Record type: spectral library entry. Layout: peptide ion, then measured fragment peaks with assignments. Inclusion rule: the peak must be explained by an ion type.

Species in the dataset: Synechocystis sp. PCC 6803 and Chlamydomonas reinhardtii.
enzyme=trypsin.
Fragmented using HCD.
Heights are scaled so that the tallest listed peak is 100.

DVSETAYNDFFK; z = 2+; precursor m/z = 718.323
120.081,12 "imm. F"
129.102,10 "y1-H2O"
136.076,11 "imm. Y"
147.113,9 "y1"
187.107,100 "a2"
189.087,10 "int SE-CO"
215.103,36 "b2"
217.082,22 "int SE"
284.124,15 "b3-H2O"
302.135,9 "b3"
318.130,8 "int SET"
441.249,13 "y3"
556.278,8 "y4"
670.316,26 "y5"
833.383,41 "y6"
904.417,35 "y7"
1005.466,37 "y8"
1221.540,27 "y10"
Assignment confidence: high, 99%

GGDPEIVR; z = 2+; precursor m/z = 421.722
175.119,22 "y1"
199.107,12 "int PE-CO"
227.102,12 "int PE"
230.077,18 "b3"
274.187,14 "y2"
307.187,92 "y5 2+"
387.271,29 "y3"
516.310,51 "y4"
613.366,100 "y5"
Assignment confidence: high, 99%

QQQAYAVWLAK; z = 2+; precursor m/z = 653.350
147.113,86 "y1"
159.091,70 "imm. W"
218.148,38 "y2"
239.114,31 "b2-H2O"
240.098,64 "b2-NH3"
331.233,41 "y3"
368.156,100 "b3-NH3"
517.313,75 "y4"
644.346,39 "precursor-H2O 2+"
687.416,70 "y6"
771.378,77 "b7-H2O"
850.484,81 "y7"
921.517,52 "y8"
957.456,56 "b8-H2O"
Assignment confidence: high, 99%

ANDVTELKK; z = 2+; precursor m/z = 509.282
129.102,63 "y1-H2O"
186.087,61 "b2"
275.208,25 "y2"
284.087,17 "b3-NH3"
301.114,58 "b3"
344.178,19 "int TEL"
388.291,32 "y3"
445.192,30 "int DVTE"
618.382,73 "y5"
717.447,52 "y6"
832.480,100 "y7"
Assignment confidence: high, 99%

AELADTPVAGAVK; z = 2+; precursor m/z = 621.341
173.091,36 "a2"
201.087,100 "b2"
445.276,29 "y5"
641.395,77 "y7"
742.445,27 "y8"
857.470,48 "y9"
928.508,52 "y10"
1041.588,32 "y11"
Assignment confidence: high, 99%

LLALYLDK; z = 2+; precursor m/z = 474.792
136.075,39 "imm. Y"
147.113,37 "y1"
199.181,85 "a2"
262.141,32 "y2"
348.192,44 "int ALY"
375.224,43 "y3"
722.405,100 "y6"
Assignment confidence: high, 98%